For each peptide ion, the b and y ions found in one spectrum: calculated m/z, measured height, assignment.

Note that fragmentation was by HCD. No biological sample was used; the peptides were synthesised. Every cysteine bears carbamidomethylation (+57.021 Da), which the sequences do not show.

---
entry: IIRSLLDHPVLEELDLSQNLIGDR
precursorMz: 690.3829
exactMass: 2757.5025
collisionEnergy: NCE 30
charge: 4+
ms2:
  - [175.119, 113, "y1"]
  - [227.175, 14, "b2"]
  - [230.629, 3, "y4^2+"]
  - [287.171, 8, "y5^2+"]
  - [290.146, 34, "y2"]
  - [344.193, 7, "y6^2+"]
  - [347.167, 437, "y3"]
  - [383.277, 10, "b3"]
  - [408.222, 33, "y7^2+"]
  - [451.738, 26, "y8^2+"]
  - [460.251, 570, "y4"]
  - [462.942, 3, "b12^3+"]
  - [474.785, 48, "b8^2+"]
  - [505.956, 9, "b13^3+"]
  - [508.280, 12, "y9^2+"]
  - [523.311, 20, "b9^2+"]
  - [543.651, 11, "b14^3+"]
  - [572.846, 115, "b10^2+"]
  - [573.336, 273, "y5"]
  - [581.993, 10, "b15^3+"]
  - [583.393, 5, "b5"]
  - [619.688, 4, "b16^3+"]
  - [629.388, 114, "b11^2+"]
  - [648.698, 74, "b17^3+"]
  - [687.378, 381, "y6"]
  - [691.384, 50, "b18^3+"]
  - [693.909, 183, "b12^2+"]
  - [696.477, 13, "b6"]
  - [729.399, 43, "b19^3+"]
  - [758.430, 478, "b13^2+"]
  - [767.093, 54, "b20^3+"]
  - [811.504, 64, "b7"]
  - [814.972, 146, "b14^2+"]
  - [815.437, 238, "y7"]
  - [872.486, 999, "b15^2+"]
  - [902.469, 173, "y8"]
  - [929.028, 141, "b16^2+"]
  - [948.562, 118, "b8"]
  - [972.544, 58, "b17^2+"]
  - [1015.553, 22, "y9"]
  - [1036.573, 28, "b18^2+"]
  - [1093.594, 45, "b19^2+"]
  - [1130.580, 14, "y10"]
  - [1144.684, 16, "b10"]
  - [1150.136, 9, "b20^2+"]
  - [1257.768, 9, "b11"]
  - [1386.810, 3, "b12"]

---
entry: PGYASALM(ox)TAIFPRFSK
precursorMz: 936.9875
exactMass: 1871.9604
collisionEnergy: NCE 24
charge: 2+
ms2:
  - [147.113, 122, "y1"]
  - [389.182, 149, "b4"]
  - [476.214, 102, "b5"]
  - [547.251, 136, "b6"]
  - [634.367, 761, "y5"]
  - [660.335, 287, "b7"]
  - [778.419, 169, "y14^2+"]
  - [781.436, 999, "y6"]
  - [807.371, 166, "b8"]
  - [820.419, 195, "b15^2+"]
  - [859.950, 271, "y15^2+"]
  - [863.935, 200, "b16^2+"]
  - [888.461, 184, "y16^2+"]
  - [894.520, 229, "y7"]
  - [965.557, 193, "y8"]
  - [979.455, 315, "b10"]
  - [1066.604, 459, "y9"]
  - [1092.539, 647, "b11"]
  - [1213.640, 270, "y10"]
  - [1239.608, 388, "b12"]
  - [1326.724, 289, "y11"]
  - [1397.761, 178, "y12"]
  - [1484.793, 187, "y13"]
  - [1492.762, 139, "b14"]

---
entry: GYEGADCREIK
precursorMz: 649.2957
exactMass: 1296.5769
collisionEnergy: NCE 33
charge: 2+
ms2:
  - [147.113, 741, "y1"]
  - [221.092, 818, "b2"]
  - [260.197, 466, "y2"]
  - [353.189, 116, "y5^2+"]
  - [474.732, 634, "y8^2+"]
  - [539.253, 769, "y9^2+"]
  - [620.785, 269, "y10^2+"]
  - [705.371, 488, "y5"]
  - [820.398, 266, "y6"]
  - [891.435, 276, "y7"]
  - [948.457, 999, "y8"]
  - [1038.395, 331, "b9"]
  - [1077.499, 493, "y9"]
  - [1151.479, 223, "b10"]

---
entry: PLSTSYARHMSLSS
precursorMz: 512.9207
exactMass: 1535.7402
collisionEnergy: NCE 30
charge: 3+
ms2:
  - [106.050, 373, "y1"]
  - [193.082, 619, "y2"]
  - [211.144, 408, "b2"]
  - [298.176, 96, "b3"]
  - [306.166, 28, "y3"]
  - [393.198, 25, "y4"]
  - [399.224, 46, "b4"]
  - [438.732, 42, "b8^2+"]
  - [486.256, 41, "b5"]
  - [507.262, 491, "b9^2+"]
  - [569.769, 32, "y10^2+"]
  - [572.782, 249, "b10^2+"]
  - [616.298, 999, "b11^2+"]
  - [663.809, 515, "y12^2+"]
  - [672.840, 211, "b12^2+"]
  - [716.356, 108, "b13^2+"]
  - [720.351, 238, "y13^2+"]
  - [720.356, 238, "b7"]
  - [817.398, 27, "y7"]
  - [876.457, 41, "b8"]
  - [888.436, 38, "y8"]
  - [1013.516, 32, "b9"]

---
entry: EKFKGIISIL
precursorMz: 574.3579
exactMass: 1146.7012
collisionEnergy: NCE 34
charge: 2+
ms2:
  - [132.102, 999, "y1"]
  - [245.186, 970, "y2"]
  - [258.145, 151, "b2"]
  - [332.218, 195, "y3"]
  - [405.213, 193, "b3"]
  - [452.269, 119, "b8^2+"]
  - [533.308, 170, "b4"]
  - [590.330, 75, "b5"]
  - [703.414, 339, "b6"]
  - [743.503, 70, "y7"]
  - [816.498, 367, "b7"]
  - [890.571, 189, "y8"]
  - [903.530, 992, "b8"]
  - [1016.614, 225, "b9"]

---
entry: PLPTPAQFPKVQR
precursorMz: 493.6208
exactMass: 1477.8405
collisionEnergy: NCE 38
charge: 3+
ms2:
  - [175.119, 185, "y1"]
  - [211.144, 304, "b2"]
  - [303.178, 46, "y2"]
  - [314.200, 77, "y5^2+"]
  - [387.735, 25, "y6^2+"]
  - [402.246, 79, "y3"]
  - [451.764, 60, "y7^2+"]
  - [487.283, 220, "y8^2+"]
  - [530.341, 67, "y4"]
  - [535.809, 999, "y9^2+"]
  - [586.333, 155, "y10^2+"]
  - [627.394, 909, "y5"]
  - [634.859, 52, "y11^2+"]
  - [774.462, 388, "y6"]
  - [902.521, 247, "y7"]
  - [973.558, 189, "y8"]
  - [1070.611, 440, "y9"]

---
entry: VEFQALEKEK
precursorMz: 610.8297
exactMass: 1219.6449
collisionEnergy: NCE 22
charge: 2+
ms2:
  - [147.113, 112, "y1"]
  - [229.118, 393, "b2"]
  - [276.155, 42, "y2"]
  - [376.187, 85, "b3"]
  - [404.250, 208, "y3"]
  - [496.774, 999, "y8^2+"]
  - [504.245, 53, "b4"]
  - [533.293, 89, "y4"]
  - [561.295, 267, "y9^2+"]
  - [575.282, 67, "b5"]
  - [646.377, 140, "y5"]
  - [688.366, 53, "b6"]
  - [717.414, 237, "y6"]
  - [817.409, 113, "b7"]
  - [845.473, 142, "y7"]
  - [945.504, 12, "b8"]
  - [992.541, 324, "y8"]
  - [1074.547, 109, "b9"]
  - [1121.584, 12, "y9"]

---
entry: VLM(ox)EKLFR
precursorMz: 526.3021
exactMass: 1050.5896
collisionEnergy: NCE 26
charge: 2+
ms2:
  - [175.119, 99, "y1"]
  - [213.160, 288, "b2"]
  - [322.187, 121, "y2"]
  - [346.708, 6, "y5^2+"]
  - [360.195, 116, "b3"]
  - [420.226, 982, "y6^2+"]
  - [435.271, 192, "y3"]
  - [476.768, 999, "y7^2+"]
  - [489.238, 73, "b4"]
  - [563.366, 211, "y4"]
  - [617.333, 28, "b5"]
  - [692.409, 417, "y5"]
  - [730.417, 50, "b6"]
  - [839.444, 608, "y6"]
  - [877.485, 41, "b7"]
  - [952.528, 55, "y7"]